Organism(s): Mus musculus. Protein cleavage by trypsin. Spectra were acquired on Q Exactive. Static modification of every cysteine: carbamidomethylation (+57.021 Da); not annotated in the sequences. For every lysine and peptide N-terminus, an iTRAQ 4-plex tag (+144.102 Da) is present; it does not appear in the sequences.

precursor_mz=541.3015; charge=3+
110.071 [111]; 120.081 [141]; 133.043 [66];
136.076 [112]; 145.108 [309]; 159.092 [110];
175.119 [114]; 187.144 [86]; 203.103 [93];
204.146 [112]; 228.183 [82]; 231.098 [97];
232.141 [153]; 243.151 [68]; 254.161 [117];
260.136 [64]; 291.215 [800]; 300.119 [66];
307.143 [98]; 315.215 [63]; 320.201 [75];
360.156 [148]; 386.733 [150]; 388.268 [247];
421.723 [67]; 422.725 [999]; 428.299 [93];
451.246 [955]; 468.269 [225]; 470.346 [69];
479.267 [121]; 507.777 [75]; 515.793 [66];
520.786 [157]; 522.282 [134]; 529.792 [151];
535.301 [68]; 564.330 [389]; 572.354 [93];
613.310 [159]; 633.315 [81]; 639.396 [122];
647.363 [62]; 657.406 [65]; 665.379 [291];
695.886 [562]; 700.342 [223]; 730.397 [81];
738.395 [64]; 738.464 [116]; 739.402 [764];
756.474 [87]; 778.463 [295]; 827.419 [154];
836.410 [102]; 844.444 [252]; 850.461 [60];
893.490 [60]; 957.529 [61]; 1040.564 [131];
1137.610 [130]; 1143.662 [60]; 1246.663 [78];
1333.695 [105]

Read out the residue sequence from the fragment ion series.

The precursor ion at m/z 541.3015 carries charge 3+, so its neutral mass is 1620.883 Da.

Reading the y ions from the C-terminus, with water plus a proton (19.018) as the start:
y1 291.215: +272.197 = K(+144.10)
y2 451.246: +160.031 = C(+57.02)
y3 564.330: +113.084 = L/I
y4 665.379: +101.049 = T
y5 778.463: +113.084 = L/I
y6 893.490: +115.027 = D
y7 1040.564: +147.074 = F
y8 1137.610: +97.046 = P
Subtracting the last y ion from MH+: 484.28 = a stretch of undetermined residues

b series read N-terminus first; origin at a proton (1.007):
b1 232.141: +231.134 = S with the terminal +144.10
b? 844.444: +612.303 = a stretch of undetermined residues
b? 957.529: +113.085 = L/I

Between the cleavages of b 232.141 and y 1137.610, by the precursor mass: 253.15 = a gap that fits P + R (order open)

Combined: S{253.15}PFDLTLCK. These steps give only the mass of each gap. L = Leu or Ile.

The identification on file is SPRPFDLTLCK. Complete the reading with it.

PR accounts for the 253.15 gap (calc. 253.154).
The whole peptide comes to 1620.890 Da, against 1620.883 measured.

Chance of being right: 99%
Peaks accounted for:
F immonium: 120.081
C(cam) immonium: 133.043
whole tag: 145.108
a1: 204.146
b1: 232.141
b3^2: 243.151
int PR: 254.161
y1: 291.215
int PFD: 360.156
b6^2: 422.725
y2: 451.246
b3-17: 468.269
b7^2: 479.267
y7^2: 520.786
b8^2: 529.792
prec-18^3: 535.301
y3: 564.330
int PRPFD: 613.310
y9^2: 647.363
y4: 665.379
y10^2: 695.886
y5: 778.463
b6-17: 827.419
b6: 844.444
y6: 893.490
b7: 957.529
y7: 1040.564
y8: 1137.610